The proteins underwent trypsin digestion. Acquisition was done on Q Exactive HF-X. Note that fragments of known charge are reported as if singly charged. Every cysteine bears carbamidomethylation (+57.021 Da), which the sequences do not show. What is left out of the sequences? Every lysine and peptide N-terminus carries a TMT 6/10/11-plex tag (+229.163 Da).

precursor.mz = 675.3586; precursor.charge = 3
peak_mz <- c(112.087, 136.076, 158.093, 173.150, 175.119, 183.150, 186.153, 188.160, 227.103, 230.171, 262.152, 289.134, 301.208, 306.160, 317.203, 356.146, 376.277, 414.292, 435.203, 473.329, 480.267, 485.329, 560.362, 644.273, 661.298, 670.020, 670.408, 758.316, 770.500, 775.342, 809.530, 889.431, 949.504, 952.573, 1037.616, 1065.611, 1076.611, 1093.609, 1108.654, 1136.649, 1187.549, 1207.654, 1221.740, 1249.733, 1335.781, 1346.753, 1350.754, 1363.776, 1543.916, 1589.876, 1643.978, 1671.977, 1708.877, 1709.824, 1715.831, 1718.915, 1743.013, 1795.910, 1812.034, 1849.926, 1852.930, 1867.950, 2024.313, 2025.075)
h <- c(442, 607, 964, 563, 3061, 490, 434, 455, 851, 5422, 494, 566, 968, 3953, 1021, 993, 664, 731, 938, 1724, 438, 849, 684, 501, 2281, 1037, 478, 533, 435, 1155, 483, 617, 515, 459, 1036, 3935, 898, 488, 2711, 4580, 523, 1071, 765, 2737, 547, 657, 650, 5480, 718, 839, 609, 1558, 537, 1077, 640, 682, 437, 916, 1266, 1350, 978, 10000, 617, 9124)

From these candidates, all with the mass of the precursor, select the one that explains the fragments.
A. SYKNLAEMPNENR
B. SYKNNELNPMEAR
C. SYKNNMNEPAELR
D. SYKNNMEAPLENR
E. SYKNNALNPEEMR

E, SYKNNALNPEEMR. Match counts for b and y ions: 5 for A, 6 for B, 6 for C, 6 for D and 14 for E.

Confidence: 99%
Labelled peaks: 175.119 (y1+) | 306.160 (y2+) | 435.203 (y3+) | 661.298 (y5+) | 775.342 (y6+) | 1187.549 (y10+) | 317.203 (b1+) | 480.267 (b2+) | 1065.611 (b5+) | 1136.649 (b6+) | 1249.733 (b7+) | 1363.776 (b8+) | 1589.876 (b10+) | 1718.915 (b11+) | 158.093 (y1-NH3+) | 289.134 (y2-NH3+) | 644.273 (y5-NH3+) | 758.316 (y6-NH3+) | 1346.753 (b8-NH3+) | 809.530 (a3+) | 1037.616 (a5+) | 1108.654 (a6+) | 1221.740 (a7+) | 1335.781 (a8+) | 356.146 (internal PEE) | 112.087 (imm(R-NH3)) | 136.076 (imm(Y)) | 230.171 (whole tag)